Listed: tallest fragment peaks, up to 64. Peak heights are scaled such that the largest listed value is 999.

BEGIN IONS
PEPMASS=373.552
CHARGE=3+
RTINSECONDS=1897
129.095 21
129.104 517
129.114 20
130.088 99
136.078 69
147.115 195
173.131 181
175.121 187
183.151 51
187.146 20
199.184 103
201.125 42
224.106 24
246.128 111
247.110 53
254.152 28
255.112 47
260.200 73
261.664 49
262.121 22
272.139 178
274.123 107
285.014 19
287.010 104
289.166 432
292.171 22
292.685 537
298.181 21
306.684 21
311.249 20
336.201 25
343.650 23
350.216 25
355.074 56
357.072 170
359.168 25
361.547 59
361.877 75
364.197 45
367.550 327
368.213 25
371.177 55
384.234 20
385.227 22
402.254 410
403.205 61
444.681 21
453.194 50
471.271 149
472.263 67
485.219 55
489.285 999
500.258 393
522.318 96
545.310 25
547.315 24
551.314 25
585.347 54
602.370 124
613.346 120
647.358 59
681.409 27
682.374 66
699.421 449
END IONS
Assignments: y4+ (489.285) | y5-H2O++ (292.685) | y6+ (699.421) | y2+ (289.166) | y3+ (402.254) | b4-NH3+ (500.258) | precursor-H2O+++ (367.550) | y1+ (175.121) | int(LS-CO) (173.131) | y2-NH3+ (272.139) | y4-H2O+ (471.271) | y5+ (602.370) | b5-NH3+ (613.346) | b2-H2O+ (274.123) | imm Y (136.078) | y4-NH3+ (472.263) | b3-NH3+ (403.205) | y5-NH3+ (585.347) | int(LS) (201.125) | y6-H2O+ (681.409) | y6++ (350.216) | int(YK) (292.171) | y3-NH3+ (385.227) | b5-H2O++ (306.684) | int(PLS) (298.181) | imm R (129.114)
Putative peptide: QYKPLSLNR
Conf.: 0.99
Modified residues: none
Elemental formula: C50H83N15O14
Theoretical neutral mass: 1117.6244 Da
Matched intensity: 66%
Cleavages seen: 6 of 8
Source protein: Large ribosomal subunit protein uL15m (MRPL15, Q9P015)
Protein positions: 92-100
Species: Homo sapiens

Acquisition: Organism: Homo sapiens. The protein sample was treated with trypsin for digestion. How were the ions fragmented? By HCD.